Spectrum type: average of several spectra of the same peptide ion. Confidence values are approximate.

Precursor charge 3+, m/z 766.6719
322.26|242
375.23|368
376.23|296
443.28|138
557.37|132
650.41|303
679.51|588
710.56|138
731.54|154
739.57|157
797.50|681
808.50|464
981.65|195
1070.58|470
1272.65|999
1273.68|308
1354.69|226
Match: GEIC[+57.0215]DVNGVC[+57.0215]VDATEDELFR
Conf.: about even
Ions assigned: y(2) at 322.26, b(4)-NH3 at 443.28, b(5)-H2O at 557.37, y(5) at 679.51, y(6) at 808.50, y(11) at 1354.69

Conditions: Taxon: Zea mays. The experiment used HCD for fragmentation. Fragment masses are of low resolution, good to about 0.5 m/z.